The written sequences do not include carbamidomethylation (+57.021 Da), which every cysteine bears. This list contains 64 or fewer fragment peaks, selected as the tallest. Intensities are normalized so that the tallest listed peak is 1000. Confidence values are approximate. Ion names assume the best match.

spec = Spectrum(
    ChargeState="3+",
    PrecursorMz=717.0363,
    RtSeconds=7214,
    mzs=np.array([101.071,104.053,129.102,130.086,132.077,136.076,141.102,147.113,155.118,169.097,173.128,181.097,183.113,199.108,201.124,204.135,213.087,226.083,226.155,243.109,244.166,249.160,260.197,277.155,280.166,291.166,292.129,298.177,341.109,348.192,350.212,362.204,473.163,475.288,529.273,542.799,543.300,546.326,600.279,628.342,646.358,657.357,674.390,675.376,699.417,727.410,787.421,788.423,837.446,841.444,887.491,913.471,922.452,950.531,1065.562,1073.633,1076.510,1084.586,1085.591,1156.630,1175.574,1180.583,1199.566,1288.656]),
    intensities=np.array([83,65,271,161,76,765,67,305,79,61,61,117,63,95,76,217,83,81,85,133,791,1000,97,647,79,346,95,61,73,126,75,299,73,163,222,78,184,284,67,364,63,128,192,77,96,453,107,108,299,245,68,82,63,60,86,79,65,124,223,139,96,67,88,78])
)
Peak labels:
101.071 → immonium Q
129.102 → y1-H2O
130.086 → y1-NH3
136.076 → immonium Y
147.113 → y1
173.128 → a2
183.113 → b2-H2O
201.124 → b2
204.135 → y2
243.109 → internal NQ
249.160 → internal LY-CO
277.155 → internal LY
291.166 → y3
292.129 → internal YQ
362.204 → y4
473.163 → internal NQDD
475.288 → y5
529.273 → b5
546.326 → y6
628.342 → b6
657.357 → y7-NH3
674.390 → y7
699.417 → a7
727.410 → b7
837.446 → y8
950.531 → y9
1065.562 → y10
1180.583 → y11
1199.566 → b11
Potential peptides:
1) ISRGDVVNQDDLYQALASGK (99%)
Calculated monoisotopic mass: 2148.0811 Da
Intensity explained: 64%
Taxon: Homo sapiens
Neutral mass: 2148.087 Da
Stretches of unproven order: I1-S2, R3-D5, N8-Q9

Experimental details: Species: Homo sapiens. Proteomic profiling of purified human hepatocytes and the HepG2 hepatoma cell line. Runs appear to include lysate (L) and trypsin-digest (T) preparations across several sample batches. Conditions of this sample: method: Q Exactive, LC-MS/MS. Fragmented using HCD.